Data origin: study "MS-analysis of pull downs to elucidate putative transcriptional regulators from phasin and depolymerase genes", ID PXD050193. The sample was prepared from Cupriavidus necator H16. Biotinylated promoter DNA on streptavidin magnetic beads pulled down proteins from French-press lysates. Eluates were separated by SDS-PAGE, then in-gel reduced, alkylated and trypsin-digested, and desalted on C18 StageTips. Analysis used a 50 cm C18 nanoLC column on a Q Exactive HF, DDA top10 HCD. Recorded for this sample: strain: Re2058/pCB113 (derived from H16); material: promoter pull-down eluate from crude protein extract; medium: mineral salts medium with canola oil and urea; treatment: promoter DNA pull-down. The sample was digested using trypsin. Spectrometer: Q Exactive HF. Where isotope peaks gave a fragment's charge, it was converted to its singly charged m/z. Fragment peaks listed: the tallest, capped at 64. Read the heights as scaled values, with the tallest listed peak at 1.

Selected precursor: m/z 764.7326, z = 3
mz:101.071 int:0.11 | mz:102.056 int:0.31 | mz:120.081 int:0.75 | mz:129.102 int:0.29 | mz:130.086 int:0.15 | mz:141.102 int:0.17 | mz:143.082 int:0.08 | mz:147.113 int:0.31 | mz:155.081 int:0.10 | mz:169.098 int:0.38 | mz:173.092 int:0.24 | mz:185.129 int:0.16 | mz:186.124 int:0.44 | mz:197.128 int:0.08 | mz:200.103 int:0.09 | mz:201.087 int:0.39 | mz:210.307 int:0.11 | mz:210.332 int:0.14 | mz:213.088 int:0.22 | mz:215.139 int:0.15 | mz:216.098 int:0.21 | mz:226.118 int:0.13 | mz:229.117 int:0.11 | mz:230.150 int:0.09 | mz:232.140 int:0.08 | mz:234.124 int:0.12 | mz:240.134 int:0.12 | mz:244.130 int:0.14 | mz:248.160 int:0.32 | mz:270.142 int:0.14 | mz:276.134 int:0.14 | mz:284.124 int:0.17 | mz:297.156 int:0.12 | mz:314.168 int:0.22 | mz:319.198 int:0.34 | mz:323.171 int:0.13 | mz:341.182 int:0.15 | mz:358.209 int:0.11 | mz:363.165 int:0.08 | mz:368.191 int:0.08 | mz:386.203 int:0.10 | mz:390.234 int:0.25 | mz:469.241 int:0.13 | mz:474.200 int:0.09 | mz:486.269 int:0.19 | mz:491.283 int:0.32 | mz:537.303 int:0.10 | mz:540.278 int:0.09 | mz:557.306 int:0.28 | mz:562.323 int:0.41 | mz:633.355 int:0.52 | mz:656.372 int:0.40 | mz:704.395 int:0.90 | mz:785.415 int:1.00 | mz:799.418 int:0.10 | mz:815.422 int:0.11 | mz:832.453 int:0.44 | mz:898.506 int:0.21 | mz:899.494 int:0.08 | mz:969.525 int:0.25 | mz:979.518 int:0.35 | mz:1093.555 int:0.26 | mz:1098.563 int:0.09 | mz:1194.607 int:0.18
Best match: ATK(cam)QAVEIAETNFQAAATAATK
Conf.: 0.55
Other candidates: (cam)-ATKQAVEIAETNFQAAATAATK (confidence 0.20)
Positional isomers that this scan does not fully resolve.
What each peak is (best match):
mz:101.071 int:0.11 immonium Q | mz:102.056 int:0.31 immonium E | mz:120.081 int:0.75 immonium F | mz:129.102 int:0.29 y1-H2O | mz:130.086 int:0.15 y1-NH3 | mz:141.102 int:0.17 unassigned | mz:143.082 int:0.08 int AA | mz:147.113 int:0.31 y1 | mz:155.081 int:0.10 b2-H2O | mz:169.098 int:0.38 unassigned | mz:173.092 int:0.24 b2 | mz:185.129 int:0.16 int IA | mz:186.124 int:0.44 unassigned | mz:197.128 int:0.08 unassigned | mz:200.103 int:0.09 int QA | mz:201.087 int:0.39 int AE | mz:210.307 int:0.11 unassigned | mz:210.332 int:0.14 unassigned | mz:213.088 int:0.22 unassigned | mz:215.139 int:0.15 unassigned | mz:216.098 int:0.21 int TN | mz:226.118 int:0.13 int AAT-H2O | mz:229.117 int:0.11 int VE | mz:230.150 int:0.09 y2-H2O | mz:232.140 int:0.08 unassigned | mz:234.124 int:0.12 unassigned | mz:240.134 int:0.12 unassigned | mz:244.130 int:0.14 int AAT | mz:248.160 int:0.32 y2 | mz:270.142 int:0.14 unassigned | mz:276.134 int:0.14 int FQ | mz:284.124 int:0.17 unassigned | mz:297.156 int:0.12 unassigned | mz:314.168 int:0.22 unassigned | mz:319.198 int:0.34 y3 | mz:323.171 int:0.13 unassigned | mz:341.182 int:0.15 b3-NH3 | mz:358.209 int:0.11 b3 | mz:363.165 int:0.08 int TNF | mz:368.191 int:0.08 unassigned | mz:386.203 int:0.10 unassigned | mz:390.234 int:0.25 y4 | mz:469.241 int:0.13 b4-NH3 | mz:474.200 int:0.09 unassigned | mz:486.269 int:0.19 b4 | mz:491.283 int:0.32 y5 | mz:537.303 int:0.10 unassigned | mz:540.278 int:0.09 b5-NH3 | mz:557.306 int:0.28 b5 | mz:562.323 int:0.41 y6 | mz:633.355 int:0.52 y7 | mz:656.372 int:0.40 b6 | mz:704.395 int:0.90 y8 | mz:785.415 int:1.00 b7 | mz:799.418 int:0.10 unassigned | mz:815.422 int:0.11 y9-NH3 | mz:832.453 int:0.44 y9 | mz:898.506 int:0.21 b8 | mz:899.494 int:0.08 unassigned | mz:969.525 int:0.25 b9 | mz:979.518 int:0.35 y10 | mz:1093.555 int:0.26 y11 | mz:1098.563 int:0.09 unassigned | mz:1194.607 int:0.18 y12